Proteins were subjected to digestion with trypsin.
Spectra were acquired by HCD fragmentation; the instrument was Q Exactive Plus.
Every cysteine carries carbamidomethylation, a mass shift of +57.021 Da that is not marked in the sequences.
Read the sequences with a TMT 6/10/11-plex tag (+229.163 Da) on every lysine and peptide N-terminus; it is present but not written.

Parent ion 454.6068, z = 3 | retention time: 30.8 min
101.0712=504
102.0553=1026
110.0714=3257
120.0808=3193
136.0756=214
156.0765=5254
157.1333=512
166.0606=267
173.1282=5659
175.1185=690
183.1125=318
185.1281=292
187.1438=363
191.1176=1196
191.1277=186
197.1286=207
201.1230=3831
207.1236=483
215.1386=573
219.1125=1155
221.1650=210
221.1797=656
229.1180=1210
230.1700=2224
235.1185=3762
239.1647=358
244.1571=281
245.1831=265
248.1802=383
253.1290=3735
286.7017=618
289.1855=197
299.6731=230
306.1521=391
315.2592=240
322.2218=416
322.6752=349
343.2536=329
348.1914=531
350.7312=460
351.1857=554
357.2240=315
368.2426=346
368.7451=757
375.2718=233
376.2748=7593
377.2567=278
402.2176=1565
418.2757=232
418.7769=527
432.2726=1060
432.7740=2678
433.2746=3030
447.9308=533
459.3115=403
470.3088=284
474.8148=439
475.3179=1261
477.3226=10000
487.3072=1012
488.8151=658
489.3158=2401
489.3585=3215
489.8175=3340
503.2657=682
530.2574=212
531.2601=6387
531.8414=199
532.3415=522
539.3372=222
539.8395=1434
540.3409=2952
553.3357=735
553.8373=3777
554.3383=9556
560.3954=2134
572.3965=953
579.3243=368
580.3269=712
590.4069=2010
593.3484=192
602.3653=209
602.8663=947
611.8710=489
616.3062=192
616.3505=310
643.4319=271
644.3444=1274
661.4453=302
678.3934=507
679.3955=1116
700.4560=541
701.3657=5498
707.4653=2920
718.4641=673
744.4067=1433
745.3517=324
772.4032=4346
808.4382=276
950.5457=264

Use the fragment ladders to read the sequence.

Taking the precursor at m/z 454.6068 with its charge of 3+, we get a neutral mass of 1360.799 Da.

y series, read from the C-terminus, beginning at water plus a proton (19.018):
y1 376.2748: +357.2570 = K(+229.16)
y2 477.3226: +101.0478 = T
y3 590.4069: +113.0843 = L/I
y4 661.4453: +71.0384 = A
y5 718.4641: +57.0188 = G
Delta mass, final y ion to intact peptide (MH+): 643.34 = a stretch that the mass alone does not identify

b series, read from the N-terminus, starting from a proton (1.007):
b2 402.2176: +401.2103 = a gap that could be D + G, after taking off the terminal +229.16
b3 531.2601: +129.0425 = E
b4 644.3444: +113.0843 = L/I
b5 701.3657: +57.0213 = G
b6 772.4032: +71.0375 = A
MH+ minus water minus the last b ion: 571.39 = a stretch that the mass alone does not identify

These steps get as far as <gap 401.2103>ELGALTK, leaving the gaps open. Mass does not tell L from I, so L stands for either.

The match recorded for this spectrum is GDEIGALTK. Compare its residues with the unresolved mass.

401.2103 = [TMT6plex]-GD (calculated 401.211)
The whole peptide comes to 1360.797 Da, against 1360.799 measured.

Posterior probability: 99%
Fragment matches:
m/z 102.06: imm(E)
m/z 230.17: tag ion
m/z 239.16: y2^2
m/z 286.70: y3-H2O^2
m/z 322.22: y4-H2O^2
m/z 350.73: y5-H2O^2
m/z 376.27: y1
m/z 402.22: b2
m/z 459.31: y2-H2O
m/z 477.32: y2
m/z 503.27: a3
m/z 531.26: b3
m/z 572.40: y3-H2O
m/z 590.41: y3
m/z 616.35: a4
m/z 643.43: y4-H2O
m/z 644.34: b4
m/z 661.45: y4
m/z 700.46: y5-H2O
m/z 701.37: b5
m/z 718.46: y5
m/z 744.41: a6
m/z 772.40: b6